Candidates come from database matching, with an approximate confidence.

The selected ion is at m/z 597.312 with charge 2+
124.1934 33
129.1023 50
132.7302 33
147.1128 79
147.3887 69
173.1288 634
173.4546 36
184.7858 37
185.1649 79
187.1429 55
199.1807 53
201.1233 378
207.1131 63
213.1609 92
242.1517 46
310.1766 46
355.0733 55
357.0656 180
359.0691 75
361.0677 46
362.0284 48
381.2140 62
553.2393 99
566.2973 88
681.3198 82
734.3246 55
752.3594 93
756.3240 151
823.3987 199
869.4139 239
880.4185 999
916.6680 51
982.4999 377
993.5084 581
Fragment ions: 147.1128 is y1, 310.1766 is y2, 381.2140 is y3, 566.2973 is y5, 681.3198 is y6, 752.3594 is y7, 823.3987 is y8, 880.4185 is y9, 993.5084 is y10, 201.1233 is b2, 129.1023 is y1-H2O, 173.1288 is a2, 242.1517 is int. LGA
Peptide call: SILGAADGQAYK (prob. 0.99)
PTMs: none
Molecular formula: C52H84N14O18
Theoretical neutral mass: 1192.6088 Da
Share of listed intensity explained: 63%
Backbone bonds with an ion: 9 of 11
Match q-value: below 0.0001
Protein match: Acyl-coenzyme A oxidase (LOC113508821, A0A7E5X3F4)
Protein positions: 653-664
Order not shown by the fragments: S1-I2, G8-Q9

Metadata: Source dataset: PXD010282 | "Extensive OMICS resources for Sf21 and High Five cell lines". Organisms in this study: Spodoptera frugiperda and Trichoplusia ni. Protease for the digest: trypsin. Peaks come from MaxQuant's processed lists, in which most multiply charged fragments are given as 1+.